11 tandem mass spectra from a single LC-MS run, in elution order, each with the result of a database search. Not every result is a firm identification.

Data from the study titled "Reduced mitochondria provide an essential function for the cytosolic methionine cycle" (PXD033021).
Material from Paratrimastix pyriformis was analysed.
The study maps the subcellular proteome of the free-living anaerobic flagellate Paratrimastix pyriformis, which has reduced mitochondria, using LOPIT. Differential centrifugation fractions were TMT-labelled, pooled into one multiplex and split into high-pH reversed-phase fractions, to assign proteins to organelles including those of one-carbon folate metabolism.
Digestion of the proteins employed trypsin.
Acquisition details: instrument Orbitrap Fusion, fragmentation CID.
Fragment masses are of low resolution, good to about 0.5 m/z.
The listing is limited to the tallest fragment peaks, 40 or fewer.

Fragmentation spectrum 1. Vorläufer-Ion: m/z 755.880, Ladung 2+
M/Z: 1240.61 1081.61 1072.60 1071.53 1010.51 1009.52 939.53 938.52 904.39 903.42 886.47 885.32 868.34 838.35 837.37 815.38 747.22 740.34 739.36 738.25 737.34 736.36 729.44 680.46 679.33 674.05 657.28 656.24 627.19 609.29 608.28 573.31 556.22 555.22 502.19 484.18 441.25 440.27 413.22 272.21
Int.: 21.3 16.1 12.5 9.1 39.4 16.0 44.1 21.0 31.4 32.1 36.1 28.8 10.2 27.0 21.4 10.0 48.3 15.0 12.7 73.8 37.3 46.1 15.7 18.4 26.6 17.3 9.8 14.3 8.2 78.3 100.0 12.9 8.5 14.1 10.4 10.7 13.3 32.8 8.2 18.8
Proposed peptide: EETAAATTGAPAPAPR (very high, 99%)
Mods: none | Elemental formula: C63H103N19O24 | Explained intensity: 47% | Bond coverage: 8 of 15 | Protein's organism: Paratrimastix pyriformis
Explained peaks:
y6: 608.28
precursor-H2O²⁺: 747.22
y8: 736.36
y4: 440.27
b10: 903.42
b10-H2O: 885.32
y7: 679.33
y9: 837.37
y10: 938.52
y2: 272.21
y11: 1009.52
b7-H2O: 656.24
b6-H2O: 555.22
y4 iso1: 441.25
b6: 573.31
b5-H2O: 484.18
b5: 502.19
b12: 1071.53
b4-H2O: 413.22

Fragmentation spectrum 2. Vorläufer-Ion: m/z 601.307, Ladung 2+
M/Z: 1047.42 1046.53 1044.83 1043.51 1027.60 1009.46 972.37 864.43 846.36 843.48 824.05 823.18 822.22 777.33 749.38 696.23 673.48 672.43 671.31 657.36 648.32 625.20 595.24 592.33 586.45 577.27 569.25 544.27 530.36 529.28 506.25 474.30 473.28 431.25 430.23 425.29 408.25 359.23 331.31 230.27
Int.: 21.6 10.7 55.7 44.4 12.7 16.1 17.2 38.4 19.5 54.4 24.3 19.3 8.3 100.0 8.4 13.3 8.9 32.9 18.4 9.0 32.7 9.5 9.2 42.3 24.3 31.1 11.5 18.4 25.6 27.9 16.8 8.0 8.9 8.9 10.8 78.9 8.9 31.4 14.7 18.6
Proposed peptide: [TMT6plex]-Q[Deamidated]FAAESYR (very high, 99%)
Mods: a TMT 6/10/11-plex tag on the N-terminus and deamidation on Q1 | Elemental formula: C51[13C]4H81N12[15N]O17 | Explained intensity: 54% | Bond coverage: 7 of 7 | Protein's organism: Paratrimastix pyriformis
Explained peaks:
b5: 777.33
y3: 425.29
y7: 843.48
precursor-H2O²⁺: 592.33
b6: 864.43
b4: 648.32
b1: 359.23
b3: 577.27
b6-H2O: 846.36
b2: 506.25
b7-H2O: 1009.46
a1: 331.31
y6: 696.23
b7: 1027.60
y5: 625.20
y3-NH3: 408.25
a5: 749.38

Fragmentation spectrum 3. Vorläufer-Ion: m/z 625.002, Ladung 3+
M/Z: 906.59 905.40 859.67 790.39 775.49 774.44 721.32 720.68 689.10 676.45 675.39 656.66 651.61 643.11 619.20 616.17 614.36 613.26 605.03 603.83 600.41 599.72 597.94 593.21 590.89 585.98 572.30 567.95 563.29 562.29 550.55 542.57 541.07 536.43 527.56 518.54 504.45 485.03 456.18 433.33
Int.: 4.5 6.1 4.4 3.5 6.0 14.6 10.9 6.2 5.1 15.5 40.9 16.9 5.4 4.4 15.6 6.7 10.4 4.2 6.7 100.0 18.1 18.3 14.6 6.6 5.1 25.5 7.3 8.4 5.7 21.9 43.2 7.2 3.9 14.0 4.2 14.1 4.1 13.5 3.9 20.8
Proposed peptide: [TMT6plex]-AAAEAM[Oxidation]N[Deamidated]GHVLEGK[TMT6plex] (very high, 98%)
Mods: a TMT 6/10/11-plex tag on the N-terminus, oxidation on M6, deamidation on N7 and a TMT 6/10/11-plex tag on K14 | Elemental formula: C74[13C]8H135N19[15N]2O26S | Explained intensity: 48% | Bond coverage: 7 of 13 | Protein's organism: Paratrimastix pyriformis
Explained peaks:
b9²⁺: 550.55
y4: 675.39
y3: 562.29
y2: 433.33
b10²⁺: 599.72
b11²⁺: 656.66
precursor-H2O³⁺: 619.20
y4 iso1: 676.45
y5: 774.44
y7²⁺: 485.03
b12²⁺: 721.32
b4: 572.30
b7: 905.40
y5 iso1: 775.49
y3 iso1: 563.29
b7 iso1: 906.59
b6: 790.39

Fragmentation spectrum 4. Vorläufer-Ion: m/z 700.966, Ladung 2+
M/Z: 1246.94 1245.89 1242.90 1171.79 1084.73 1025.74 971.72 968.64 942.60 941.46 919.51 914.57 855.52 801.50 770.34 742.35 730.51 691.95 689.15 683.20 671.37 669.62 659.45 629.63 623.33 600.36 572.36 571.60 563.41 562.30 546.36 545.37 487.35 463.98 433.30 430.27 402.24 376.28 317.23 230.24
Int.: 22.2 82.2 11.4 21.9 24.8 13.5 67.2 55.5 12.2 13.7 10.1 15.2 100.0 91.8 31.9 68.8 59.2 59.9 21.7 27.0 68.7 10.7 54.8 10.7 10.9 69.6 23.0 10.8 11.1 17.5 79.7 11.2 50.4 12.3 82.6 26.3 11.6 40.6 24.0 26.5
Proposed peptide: [TMT6plex]-SLGIAALLGK[TMT6plex] (very high, 99%)
Mods: a TMT 6/10/11-plex tag on the N-terminus and a TMT 6/10/11-plex tag on K10 | Elemental formula: C59[13C]8H119N13[15N]2O16 | Explained intensity: 74% | Bond coverage: 9 of 9 | Protein's organism: Paratrimastix pyriformis
Explained peaks:
b7: 855.52
y6: 801.50
y2: 433.30
y3: 546.36
b4: 600.36
b6: 742.35
b5: 671.37
y8: 971.72
precursor-H2O²⁺: 691.95
y5: 730.51
b8: 968.64
y4: 659.45
b3: 487.35
y1: 376.28
b2: 430.27
y9: 1084.73
b1: 317.23
a4: 572.36
y7: 914.57
b9: 1025.74
a2: 402.24

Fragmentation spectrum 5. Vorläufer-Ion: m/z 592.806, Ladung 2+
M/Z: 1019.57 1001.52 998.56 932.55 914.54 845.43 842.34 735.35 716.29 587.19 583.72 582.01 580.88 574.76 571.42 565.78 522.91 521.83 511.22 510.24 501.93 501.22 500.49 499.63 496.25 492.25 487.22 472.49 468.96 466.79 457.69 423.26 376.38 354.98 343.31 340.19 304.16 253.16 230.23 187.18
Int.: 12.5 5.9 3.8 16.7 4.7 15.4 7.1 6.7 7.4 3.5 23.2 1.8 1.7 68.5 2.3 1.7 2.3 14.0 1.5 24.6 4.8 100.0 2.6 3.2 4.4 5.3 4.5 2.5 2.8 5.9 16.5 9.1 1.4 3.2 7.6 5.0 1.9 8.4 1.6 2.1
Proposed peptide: [TMT6plex]-LPFEESSF (very high, 99%)
Mods: a TMT 6/10/11-plex tag on the N-terminus | Elemental formula: C53[13C]4H82N9[15N]O17 | Explained intensity: 25% | Bond coverage: 4 of 7 | Protein's organism: Paratrimastix pyriformis
Explained peaks:
precursor-H2O²⁺: 583.72
b6: 932.55
b5: 845.43
b7: 1019.57
y2: 253.16
b1: 343.31
y7: 842.34
b7-H2O: 1001.52
y3: 340.19
b6-H2O: 914.54

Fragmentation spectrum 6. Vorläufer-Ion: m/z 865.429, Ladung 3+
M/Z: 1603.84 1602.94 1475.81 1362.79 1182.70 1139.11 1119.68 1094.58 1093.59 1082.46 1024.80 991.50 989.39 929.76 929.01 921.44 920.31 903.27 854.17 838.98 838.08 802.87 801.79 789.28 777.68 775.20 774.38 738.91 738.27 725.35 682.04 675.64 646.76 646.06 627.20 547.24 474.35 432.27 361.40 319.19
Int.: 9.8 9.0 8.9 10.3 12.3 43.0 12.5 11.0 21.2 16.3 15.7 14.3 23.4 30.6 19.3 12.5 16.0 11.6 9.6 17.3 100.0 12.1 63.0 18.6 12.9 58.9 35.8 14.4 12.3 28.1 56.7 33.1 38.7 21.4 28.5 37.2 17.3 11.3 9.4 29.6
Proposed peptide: [TMT6plex]-EFATVEDAQAALQAMNGADISGR (high, 90%)
Mods: a TMT 6/10/11-plex tag on the N-terminus | Elemental formula: C106[13C]4H177N30[15N]O39S | Explained intensity: 45% | Bond coverage: 10 of 22 | Protein's organism: Paratrimastix pyriformis
Explained peaks:
b14²⁺: 838.08
b11²⁺: 682.04
y5: 547.24
y7: 675.64
y3: 319.19
b17²⁺: 989.39
y8: 789.28
b19²⁺: 1082.46
y9: 920.31
b18²⁺: 1024.80
y10: 991.50
y11: 1119.68
b12²⁺: 738.27
b15²⁺ or y9-NH3: 903.27
y4: 432.27
b11: 1362.79
b13: 1603.84
b12: 1475.81

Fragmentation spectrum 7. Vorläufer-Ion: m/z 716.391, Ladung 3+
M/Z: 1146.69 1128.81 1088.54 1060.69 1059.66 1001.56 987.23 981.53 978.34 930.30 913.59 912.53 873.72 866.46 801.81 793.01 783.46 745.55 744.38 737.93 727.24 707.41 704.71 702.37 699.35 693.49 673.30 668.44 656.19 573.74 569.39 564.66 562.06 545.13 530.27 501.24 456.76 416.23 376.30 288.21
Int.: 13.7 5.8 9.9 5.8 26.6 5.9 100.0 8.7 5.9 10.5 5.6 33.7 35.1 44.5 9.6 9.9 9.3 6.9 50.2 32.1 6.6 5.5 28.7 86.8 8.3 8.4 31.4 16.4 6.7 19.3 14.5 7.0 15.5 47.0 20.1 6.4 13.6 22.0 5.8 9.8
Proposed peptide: [TMT6plex]-ILIVDQ[Deamidated]FSQEAQEQIR (very high, 99%)
Mods: a TMT 6/10/11-plex tag on the N-terminus and deamidation on Q6 | Elemental formula: C92[13C]4H156N23[15N]O31 | Explained intensity: 83% | Bond coverage: 12 of 15 | Protein's organism: Paratrimastix pyriformis
Explained peaks:
b15²⁺: 987.23
b10²⁺: 702.37
y6: 744.38
y4 or y9²⁺: 545.13
b13²⁺: 866.46
b6: 912.53
b11²⁺: 737.93
y5: 673.30
b7: 1059.66
y3: 416.23
b7²⁺: 530.27
b8²⁺: 573.74
b4: 668.44
b3: 569.39
b8: 1146.69
b6²⁺: 456.76
b14²⁺: 930.30
b12-H2O²⁺: 793.01
y9: 1088.54
y2: 288.21
b12²⁺: 801.81
b5: 783.46
b10-H2O²⁺: 693.49
y6 iso1: 745.55
y8²⁺: 501.24
y8: 1001.56
b7 iso1: 1060.69
b6 iso1: 913.59

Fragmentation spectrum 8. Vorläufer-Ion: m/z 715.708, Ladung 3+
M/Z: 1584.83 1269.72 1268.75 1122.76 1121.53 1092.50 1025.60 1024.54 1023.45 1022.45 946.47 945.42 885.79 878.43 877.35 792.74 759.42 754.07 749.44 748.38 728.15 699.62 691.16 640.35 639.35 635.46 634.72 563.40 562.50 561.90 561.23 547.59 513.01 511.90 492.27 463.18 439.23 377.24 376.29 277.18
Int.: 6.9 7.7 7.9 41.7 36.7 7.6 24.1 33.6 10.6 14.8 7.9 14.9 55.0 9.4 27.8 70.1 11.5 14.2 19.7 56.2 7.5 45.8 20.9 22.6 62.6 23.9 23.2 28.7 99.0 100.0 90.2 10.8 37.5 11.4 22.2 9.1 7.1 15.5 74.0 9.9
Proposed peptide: [TMT6plex]-YVFPN[Deamidated]GNVFEGEWK[TMT6plex] (moderate, 80%); alternatively [TMT6plex]-YVFPNGN[Deamidated]VFEGEWK[TMT6plex] (very low, 15%)
Same sequence; the site is what is uncertain.
Protein's organism: Paratrimastix pyriformis
Explained peaks for the first candidate:
y7²⁺: 562.50
b8²⁺: 561.23
y1: 376.29
b12²⁺: 792.74
b3: 639.35
y4: 748.38
b13²⁺: 885.79
b10²⁺: 699.62
y6²⁺: 513.01
b8: 1121.53
y6: 1024.54
y5: 877.35
y6 iso1: 1025.60
b9²⁺: 634.72
b3 iso1: 640.35
b2: 492.27
y4 iso1: 749.44
y1 iso1: 377.24
b7: 1022.45
y11²⁺: 754.07
b7²⁺: 511.90
b7 iso1: 1023.45
y5 iso1: 878.43
b9: 1268.75
b9 iso1: 1269.72
b11²⁺: 728.15
y5²⁺: 439.23

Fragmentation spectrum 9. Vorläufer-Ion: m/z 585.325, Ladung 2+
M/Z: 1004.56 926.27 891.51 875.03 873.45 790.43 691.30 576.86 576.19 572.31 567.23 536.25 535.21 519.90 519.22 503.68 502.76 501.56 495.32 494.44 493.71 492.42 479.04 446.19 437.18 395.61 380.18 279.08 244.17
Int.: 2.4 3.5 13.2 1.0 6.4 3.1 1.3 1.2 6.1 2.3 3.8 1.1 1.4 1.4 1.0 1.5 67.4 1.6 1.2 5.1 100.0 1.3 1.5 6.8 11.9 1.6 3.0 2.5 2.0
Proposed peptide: [TMT6plex]-FAAGDVTLF (high, 90%)
Mods: a TMT 6/10/11-plex tag on the N-terminus | Elemental formula: C53[13C]4H85N10[15N]O15 | Explained intensity: 13% | Bond coverage: 5 of 8 | Protein's organism: Paratrimastix pyriformis
Explained peaks:
b7: 891.51
b7-H2O: 873.45
b6: 790.43
y3: 380.18
y2: 279.08
b8: 1004.56
b5: 691.30
b3: 519.22

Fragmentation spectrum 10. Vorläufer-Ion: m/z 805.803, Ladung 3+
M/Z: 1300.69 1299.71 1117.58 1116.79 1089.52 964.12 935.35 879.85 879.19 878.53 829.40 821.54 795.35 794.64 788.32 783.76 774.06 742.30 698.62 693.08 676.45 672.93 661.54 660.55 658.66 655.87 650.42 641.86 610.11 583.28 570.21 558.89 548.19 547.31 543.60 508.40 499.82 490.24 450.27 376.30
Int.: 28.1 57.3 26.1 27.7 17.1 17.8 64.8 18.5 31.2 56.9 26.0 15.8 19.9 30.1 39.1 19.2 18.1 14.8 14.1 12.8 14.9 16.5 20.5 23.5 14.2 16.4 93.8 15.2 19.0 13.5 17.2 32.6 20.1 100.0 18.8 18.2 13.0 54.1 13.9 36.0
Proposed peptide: [TMT6plex]-LLN[Deamidated]DESIANVPFLVLGNK[TMT6plex] (low, 50%); alternatively [TMT6plex]-LLNDESIAN[Deamidated]VPFLVLGNK[TMT6plex] (very low, 30%)
Same sequence; the site is what is uncertain.
Explained peaks for the first candidate:
y3: 547.31
b10²⁺: 650.42
b15²⁺: 935.35
b10: 1299.71
b14²⁺: 878.53
y2: 490.24
y1: 376.30
y8²⁺: 558.89
b10 iso1: 1300.69
y8: 1116.79
b13²⁺: 829.40
y4: 660.55
y3 iso1: 548.19
b7²⁺: 508.40

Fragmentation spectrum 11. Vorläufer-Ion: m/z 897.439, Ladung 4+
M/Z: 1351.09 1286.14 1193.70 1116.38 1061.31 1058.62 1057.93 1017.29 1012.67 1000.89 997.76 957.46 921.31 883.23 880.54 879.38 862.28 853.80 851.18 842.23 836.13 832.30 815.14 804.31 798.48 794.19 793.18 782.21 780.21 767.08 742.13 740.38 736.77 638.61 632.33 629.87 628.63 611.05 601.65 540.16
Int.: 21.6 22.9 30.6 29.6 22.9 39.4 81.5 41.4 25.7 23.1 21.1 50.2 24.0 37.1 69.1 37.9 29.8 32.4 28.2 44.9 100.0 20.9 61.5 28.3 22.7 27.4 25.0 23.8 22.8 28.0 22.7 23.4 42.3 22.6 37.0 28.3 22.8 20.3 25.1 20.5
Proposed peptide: [TMT6plex]-SLGGEAAAEGEGDVIDDDLAAALAEIEAAEAAEGR picked at isotope +1 (low, 60%)
Explained peaks:
b20²⁺ or y21²⁺: 1057.93
y6: 632.33
y20²⁺: 1000.89
y27²⁺: 1351.09